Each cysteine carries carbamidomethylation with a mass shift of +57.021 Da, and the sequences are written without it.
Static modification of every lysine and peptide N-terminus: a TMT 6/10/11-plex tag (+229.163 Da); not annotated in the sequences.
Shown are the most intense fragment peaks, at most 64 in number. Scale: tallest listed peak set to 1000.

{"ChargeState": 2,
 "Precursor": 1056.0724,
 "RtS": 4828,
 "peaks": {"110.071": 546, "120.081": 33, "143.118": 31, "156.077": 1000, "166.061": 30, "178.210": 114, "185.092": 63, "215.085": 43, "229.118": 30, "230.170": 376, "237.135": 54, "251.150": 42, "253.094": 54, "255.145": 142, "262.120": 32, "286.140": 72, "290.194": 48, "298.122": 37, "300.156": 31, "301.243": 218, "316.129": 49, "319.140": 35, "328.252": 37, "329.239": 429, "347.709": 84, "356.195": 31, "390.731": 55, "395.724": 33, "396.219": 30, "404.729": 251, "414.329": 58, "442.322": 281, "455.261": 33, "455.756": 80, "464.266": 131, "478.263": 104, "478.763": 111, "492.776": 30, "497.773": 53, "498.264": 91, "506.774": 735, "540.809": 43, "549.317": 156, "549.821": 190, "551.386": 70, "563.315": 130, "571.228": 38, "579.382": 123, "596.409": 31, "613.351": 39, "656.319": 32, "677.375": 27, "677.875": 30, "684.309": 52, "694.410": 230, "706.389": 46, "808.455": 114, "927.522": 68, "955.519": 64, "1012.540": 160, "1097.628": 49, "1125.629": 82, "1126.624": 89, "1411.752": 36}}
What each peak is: imm(H) at 110.071 | imm(F) at 120.081 | y1 at 156.077 | VE internal at 229.118 | tag ion at 230.170 | y2-H2O at 237.135 | IH internal at 251.150 | HD internal at 253.094 | y2 at 255.145 | NF internal at 262.120 | VEG internal at 286.140 | EGL internal at 300.156 | a1 at 301.243 | NFG internal at 319.140 | b1 at 329.239 | y3 at 356.195 | a2 at 414.329 | b2 at 442.322 | a3 at 551.386 | b8^2+ at 563.315 | b3 at 579.382 | b10^2+ at 677.375 | b10^2+ iso1 at 677.875 | b4 at 694.410 | b5 at 808.455 | a6 at 927.522 | b6 at 955.519 | b7 at 1012.540 | a8 at 1097.628 | b8 at 1125.629 | b8 iso1 at 1126.624
Ranking:
1) VIHDNFGIVEGLMTTVH	probable, 90%
Monoisotopic mass: 2110.1084 Da | Share of listed intensity explained: 62% | Cleavages seen: 12 of 16 | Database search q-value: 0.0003

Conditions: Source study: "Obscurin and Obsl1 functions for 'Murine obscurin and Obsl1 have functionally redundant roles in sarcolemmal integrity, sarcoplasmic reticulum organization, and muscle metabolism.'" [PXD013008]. The sample was taken from Mus musculus. Sample details: run type: fraction series; material: tibialis anterior muscle. The protease used was trypsin. The instrument was LTQ Orbitrap Elite, and the fragmentation method was HCD.